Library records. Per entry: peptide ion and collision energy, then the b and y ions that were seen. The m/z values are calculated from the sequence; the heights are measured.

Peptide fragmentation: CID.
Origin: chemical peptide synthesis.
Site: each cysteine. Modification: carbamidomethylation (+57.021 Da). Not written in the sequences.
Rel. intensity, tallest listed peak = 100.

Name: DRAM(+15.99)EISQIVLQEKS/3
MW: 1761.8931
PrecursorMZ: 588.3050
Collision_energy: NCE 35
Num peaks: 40
172.090 1 b3++
182.097 1 y3++
234.145 3 y2
246.127 1 y4++
272.135 1 b2
302.669 1 y5++
310.129 1 b5++
343.172 1 b3
363.187 2 y3
366.671 2 b6++
408.745 2 y7++
410.187 4 b7++
472.774 1 y8++
474.216 11 b8++
490.208 2 b4
491.246 8 y4
530.758 31 b9++
572.832 3 y10++
580.292 6 b10++
604.330 7 y5
619.250 2 b5
636.834 12 b11++
637.354 10 y11++
700.864 11 b12++
703.398 10 y6
732.334 5 b6
746.390 1 y13++
765.385 36 b13++
816.483 4 y7
819.367 2 b7
829.433 100 b14++
944.541 1 y8
947.425 5 b8
1031.573 1 y9
1060.509 2 b9
1159.578 1 b10
1272.662 1 b11
1273.700 1 y11
1400.720 1 b12
1529.763 1 b13

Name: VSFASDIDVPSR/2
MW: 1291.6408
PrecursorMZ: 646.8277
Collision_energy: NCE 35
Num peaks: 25
187.108 1 b2
262.151 2 y2
334.176 4 b3
359.204 100 y3
401.209 1 y7++
405.213 9 b4
444.725 1 y8++
458.272 27 y4
480.243 1 y9++
492.245 3 b5
553.777 37 y10++
573.299 45 y5
597.293 8 y11++
607.272 15 b6
686.383 18 y6
720.356 14 b7
801.410 24 y7
835.383 18 b8
888.442 48 y8
934.452 51 b9
959.479 18 y9
1031.504 1 b10
1106.548 8 y10
1118.536 1 b11
1193.580 2 y11

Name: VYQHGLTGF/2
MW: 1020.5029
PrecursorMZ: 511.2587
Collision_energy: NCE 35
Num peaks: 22
166.086 41 y1
223.108 54 y2
263.139 12 b2
293.143 1 b5++
316.164 1 y6++
324.155 51 y3
349.685 1 b6++
380.193 1 y7++
391.198 8 b3
400.208 4 b7++
428.719 28 b8++
437.239 4 y4
461.725 12 y8++
494.261 26 y5
528.257 8 b4
585.278 3 b5
631.320 10 y6
698.362 100 b6
759.378 26 y7
799.410 79 b7
856.431 50 b8
922.442 8 y8

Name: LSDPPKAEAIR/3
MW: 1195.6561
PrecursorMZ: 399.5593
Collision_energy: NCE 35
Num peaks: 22
175.119 1 y1
180.124 1 y3++
201.123 15 b2
280.164 1 y5++
288.203 1 y2
316.150 9 b3
344.211 1 y6++
355.198 1 b7++
359.240 2 y3
392.737 59 y7++
413.203 1 b4
419.719 1 b8++
441.264 100 y8++
455.237 1 b9++
488.283 1 y4
498.777 54 y9++
510.256 1 b5
542.293 44 y10++
559.320 1 y5
638.351 1 b6
687.415 1 y6
784.468 1 y7

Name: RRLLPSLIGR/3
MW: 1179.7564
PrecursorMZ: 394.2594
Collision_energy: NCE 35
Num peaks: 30
157.108 36 b2++
173.116 6 y3++
175.119 27 y1
213.650 40 b3++
229.658 3 y4++
232.140 33 y2
270.192 35 b4++
273.174 1 y5++
313.210 9 b2
318.719 12 b5++
321.700 59 y6++
345.224 100 y3
362.235 31 b6++
378.242 3 y7++
418.777 75 b7++
426.294 3 b3
458.309 64 y4
475.319 71 b8++
503.830 50 b9++
512.835 69 y9++
539.378 6 b4
545.341 74 y5
636.430 1 b5
642.393 80 y6
723.462 1 b6
755.477 13 y7
836.547 6 b7
868.561 8 y8
1006.652 1 b9
1024.663 1 y9

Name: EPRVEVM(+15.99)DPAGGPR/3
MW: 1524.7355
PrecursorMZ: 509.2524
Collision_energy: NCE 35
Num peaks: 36
165.100 1 y3++
175.119 1 y1
192.106 1 b3++
227.103 1 b2
229.130 1 y5++
272.172 2 y2
277.656 100 y6++
306.161 1 b5++
329.193 9 y3
335.169 32 y7++
355.695 1 b6++
383.204 1 b3
386.215 41 y4
408.687 40 y8++
429.213 5 b7++
457.252 20 y5
458.221 27 y9++
482.272 17 b4
486.726 8 b8++
522.743 1 y10++
535.253 2 b9++
554.305 75 y6
570.771 7 b10++
572.277 1 y11++
599.282 1 b11++
611.315 2 b5
627.793 1 b12++
650.327 1 y12++
669.331 68 y7
676.319 1 b13++
698.854 1 y13++
710.383 1 b6
816.367 9 y8
857.419 1 b7
915.435 1 y9
972.445 3 b8

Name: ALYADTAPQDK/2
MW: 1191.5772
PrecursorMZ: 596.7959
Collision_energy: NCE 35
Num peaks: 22
185.128 6 b2
262.140 2 y2
330.172 2 y6++
348.192 19 b3
390.198 1 y3
419.229 16 b4
423.204 1 y8++
487.251 100 y4
504.735 84 y9++
534.256 15 b5
558.288 32 y5
561.277 4 y10++
635.304 20 b6
659.336 22 y6
706.341 59 b7
774.363 48 y7
803.393 1 b8
845.400 43 y8
931.452 4 b9
1008.463 50 y9
1046.479 5 b10
1121.547 1 y10

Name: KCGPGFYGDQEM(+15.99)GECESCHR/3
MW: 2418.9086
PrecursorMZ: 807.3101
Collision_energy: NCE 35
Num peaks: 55
236.608 1 y3++
280.124 1 y4++
289.133 2 b2
312.178 3 y2
324.152 1 b6++
346.154 1 b3
424.661 4 y6++
434.195 1 b8++
443.207 1 b4
472.209 4 y3
489.182 1 y7++
491.708 1 b9++
500.229 1 b5
517.693 5 y8++
555.737 1 b10++
559.241 16 y4
591.210 8 y9++
620.259 2 b11++
647.297 7 b6
655.732 2 y10++
688.283 9 y5
693.776 2 b12++
719.761 9 y11++
722.287 2 b13++
777.274 6 y12++
786.808 100 b14++
810.360 1 b7
848.314 14 y6
866.824 1 b15++
867.382 2 b8
887.317 11 y14++
931.345 1 b16++
960.851 3 y15++
974.861 1 b17++
977.356 4 y7
982.409 13 b9
989.362 3 y16++
1034.378 18 y8
1037.888 13 y17++
1054.876 1 b18++
1110.467 3 b10
1123.406 5 b19++
1181.413 3 y9
1239.510 5 b11
1310.456 1 y10
1386.545 1 b12
1438.514 1 y11
1443.567 1 b13
1553.541 1 y12
1572.609 1 b14
1610.563 1 y13
1732.640 1 b15
1773.626 1 y14
1861.683 1 b16
1977.716 1 y16

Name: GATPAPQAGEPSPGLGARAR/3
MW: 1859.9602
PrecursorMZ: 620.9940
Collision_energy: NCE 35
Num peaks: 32
175.119 1 y1
230.114 5 b3
246.156 1 y2
265.662 1 y5++
322.204 1 y6++
327.166 1 b4
398.203 5 b5
399.241 1 y8++
442.757 1 y9++
473.294 1 y4
491.283 16 y10++
530.316 1 y5
555.804 1 y11++
584.315 7 y12++
619.834 1 y13++
683.863 1 y14++
694.352 1 b8
700.421 1 y7
732.389 76 y15++
751.373 1 b9
767.908 54 y16++
808.413 1 b18++
816.434 100 y17++
843.932 1 b19++
866.958 4 y18++
880.416 1 b10
884.506 1 y9
902.477 1 y19++
981.559 1 y10
1064.501 1 b12
1238.660 1 y13
1331.659 1 b15

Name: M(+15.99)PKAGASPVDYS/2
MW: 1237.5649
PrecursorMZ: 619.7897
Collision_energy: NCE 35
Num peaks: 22
245.095 3 b2
269.113 34 y2
330.163 1 b7++
373.190 3 b3
384.140 11 y3
444.228 7 b4
497.746 1 y10++
501.249 3 b5
546.272 3 y11++
572.286 21 b6
580.261 62 y5
659.318 61 b7
667.293 16 y6
738.330 2 y7
756.371 2 b8
795.352 3 y8
855.439 66 b9
866.389 5 y9
970.466 100 b10
994.484 6 y10
1091.537 2 y11
1133.530 1 b11

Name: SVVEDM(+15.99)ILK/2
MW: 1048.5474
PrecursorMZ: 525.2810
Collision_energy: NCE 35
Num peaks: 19
147.113 1 y1
187.108 23 b2
260.197 3 y2
286.176 9 b3
318.175 1 y5++
373.281 1 y3
382.697 1 y6++
415.219 5 b4
432.231 77 y7++
481.765 2 y8++
520.316 1 y4
530.246 1 b5
635.343 15 y5
677.281 1 b6
764.386 37 y6
790.365 3 b7
863.454 100 y7
903.449 13 b8
962.523 1 y8

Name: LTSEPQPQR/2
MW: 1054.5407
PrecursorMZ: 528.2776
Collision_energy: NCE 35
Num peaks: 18
175.119 3 y1
215.139 7 b2
302.171 4 b3
303.178 1 y2
313.174 8 y5++
400.230 18 y3
421.212 4 y7++
431.214 34 b4
471.736 9 y8++
528.266 1 b5
528.289 1 y4
625.342 100 y5
656.325 9 b6
753.378 1 b7
754.384 4 y6
841.416 21 y7
881.436 2 b8
942.464 2 y8

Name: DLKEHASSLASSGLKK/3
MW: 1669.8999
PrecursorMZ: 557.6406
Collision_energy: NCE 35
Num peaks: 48
179.110 1 b3++
223.160 1 y4++
229.118 10 b2
275.208 3 y2
310.192 5 y6++
312.161 9 b5++
345.711 7 y7++
347.680 8 b6++
357.213 3 b3
388.292 3 y3
391.196 12 b7++
402.253 6 y8++
434.712 11 b8++
445.313 16 y4
445.769 16 y9++
486.256 14 b4
489.285 14 y10++
491.254 15 b9++
524.803 25 y11++
526.772 27 b10++
532.345 26 y5
570.288 6 b11++
593.333 25 y12++
613.804 6 b12++
619.377 63 y6
623.315 18 b5
642.315 8 b13++
657.854 41 y13++
690.414 80 y7
694.352 9 b6
698.857 12 b14++
721.902 100 y14++
762.904 27 b15++
778.444 3 y15++
781.384 4 b7
803.499 12 y8
868.416 6 b8
890.531 15 y9
977.563 12 y10
981.500 3 b9
1048.600 3 y11
1052.537 2 b10
1139.569 1 b11
1185.659 1 y12
1226.601 1 b12
1283.623 1 b13
1314.701 1 y13
1396.707 1 b14

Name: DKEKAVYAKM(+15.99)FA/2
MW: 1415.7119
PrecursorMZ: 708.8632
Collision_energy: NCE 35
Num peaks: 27
237.123 3 y2
244.129 8 b2
336.190 1 b6++
373.172 20 b3
384.159 19 y3
423.215 3 y7++
453.240 1 b8++
501.267 22 b4
512.254 23 y4
517.287 9 b9++
522.781 4 y9++
572.304 14 b5
583.291 30 y5
587.302 8 y10++
590.805 37 b10++
651.350 100 y11++
664.339 63 b11++
671.372 50 b6
746.354 53 y6
834.436 38 b7
845.423 29 y7
905.473 42 b8
916.460 33 y8
1033.568 53 b9
1044.555 19 y9
1173.597 11 y10
1180.603 3 b10